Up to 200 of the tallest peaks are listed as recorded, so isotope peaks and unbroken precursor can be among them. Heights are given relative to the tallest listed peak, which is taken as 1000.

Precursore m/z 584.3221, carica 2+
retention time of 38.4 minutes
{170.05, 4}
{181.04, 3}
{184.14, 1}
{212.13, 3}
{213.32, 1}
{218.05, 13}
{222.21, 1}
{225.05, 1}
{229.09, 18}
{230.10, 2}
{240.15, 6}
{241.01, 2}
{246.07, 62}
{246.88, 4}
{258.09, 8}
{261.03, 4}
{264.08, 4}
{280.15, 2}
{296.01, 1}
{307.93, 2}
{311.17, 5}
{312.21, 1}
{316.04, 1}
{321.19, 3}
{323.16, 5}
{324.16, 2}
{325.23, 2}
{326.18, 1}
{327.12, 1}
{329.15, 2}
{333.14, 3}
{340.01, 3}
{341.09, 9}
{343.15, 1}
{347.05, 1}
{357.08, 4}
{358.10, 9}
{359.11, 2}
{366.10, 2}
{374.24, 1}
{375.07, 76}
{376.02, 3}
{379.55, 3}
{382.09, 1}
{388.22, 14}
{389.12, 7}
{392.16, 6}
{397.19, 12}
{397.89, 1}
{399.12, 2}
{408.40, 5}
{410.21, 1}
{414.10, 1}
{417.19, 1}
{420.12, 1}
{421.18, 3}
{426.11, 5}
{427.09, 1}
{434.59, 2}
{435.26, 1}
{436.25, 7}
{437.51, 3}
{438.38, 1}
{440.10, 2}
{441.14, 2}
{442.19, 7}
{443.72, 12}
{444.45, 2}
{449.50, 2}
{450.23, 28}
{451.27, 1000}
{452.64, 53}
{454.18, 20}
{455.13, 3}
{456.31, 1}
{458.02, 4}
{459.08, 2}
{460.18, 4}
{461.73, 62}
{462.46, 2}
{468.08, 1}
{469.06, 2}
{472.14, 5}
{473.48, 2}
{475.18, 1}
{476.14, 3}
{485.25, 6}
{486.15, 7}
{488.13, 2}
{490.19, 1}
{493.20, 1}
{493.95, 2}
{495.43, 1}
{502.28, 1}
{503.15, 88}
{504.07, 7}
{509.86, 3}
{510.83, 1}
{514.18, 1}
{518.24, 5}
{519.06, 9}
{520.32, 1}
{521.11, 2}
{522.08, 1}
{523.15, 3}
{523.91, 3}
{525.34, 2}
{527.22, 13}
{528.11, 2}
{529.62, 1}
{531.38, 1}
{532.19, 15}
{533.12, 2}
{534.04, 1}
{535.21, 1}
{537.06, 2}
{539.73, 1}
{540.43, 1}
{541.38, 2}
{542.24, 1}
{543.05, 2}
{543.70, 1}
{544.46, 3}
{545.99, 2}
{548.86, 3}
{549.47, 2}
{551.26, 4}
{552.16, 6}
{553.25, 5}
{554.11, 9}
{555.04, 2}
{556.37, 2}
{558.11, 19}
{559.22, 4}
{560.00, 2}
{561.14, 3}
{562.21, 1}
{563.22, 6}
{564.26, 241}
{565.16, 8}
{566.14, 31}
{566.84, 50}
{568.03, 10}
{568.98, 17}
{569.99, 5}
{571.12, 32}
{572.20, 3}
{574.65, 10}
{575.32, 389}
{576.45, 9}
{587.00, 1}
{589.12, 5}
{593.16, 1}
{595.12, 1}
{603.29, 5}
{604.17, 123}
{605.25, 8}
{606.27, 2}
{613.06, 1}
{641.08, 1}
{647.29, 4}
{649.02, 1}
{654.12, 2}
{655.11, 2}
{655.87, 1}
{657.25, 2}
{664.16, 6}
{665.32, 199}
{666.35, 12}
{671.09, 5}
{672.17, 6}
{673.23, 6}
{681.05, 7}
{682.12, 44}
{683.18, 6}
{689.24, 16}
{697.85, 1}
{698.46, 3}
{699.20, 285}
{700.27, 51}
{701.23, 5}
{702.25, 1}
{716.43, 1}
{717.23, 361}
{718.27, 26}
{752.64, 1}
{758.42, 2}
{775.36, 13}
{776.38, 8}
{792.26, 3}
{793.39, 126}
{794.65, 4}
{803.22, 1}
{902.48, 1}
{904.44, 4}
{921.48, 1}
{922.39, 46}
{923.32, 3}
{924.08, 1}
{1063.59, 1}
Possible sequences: {"NMEQTIK[TMTpro]": "99%"}
PTMs: a TMTpro tag on K7
Molecular formula: C43[13C]7H87N11[15N]2O16S
Calculated monoisotopic mass: 1166.6290 Da
Error: +0.6 ppm
Intensity explained: 78%
Backbone bonds with an ion: 5 of 6
Observed mass: 1166.630 Da
Fragment assignments: b2 = 246.07, b3 = 375.07, b3 isotope = 376.02, y1 = 451.27, y5-H2O++ = 452.64, y5++ = 461.73, b4 = 503.15, b4 isotope = 504.07, y2 = 564.26, y2 isotope = 565.16, parent-H2O++ = 575.32, b5 = 604.17, b5 isotope = 605.25, y3 = 665.32, y3 isotope = 666.35, b6-H2O = 699.20, b6 = 717.23, b6 isotope = 718.27, y4 = 793.39, y5 = 922.39, y5 isotope = 923.32

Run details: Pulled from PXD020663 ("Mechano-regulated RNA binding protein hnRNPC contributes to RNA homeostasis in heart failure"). The origin of the sample is Homo sapiens. Protease for the digest: trypsin. The spectra come from Orbitrap Fusion Lumos, and fragmentation was by CID. Fragment m/z values are accurate only to about 0.5.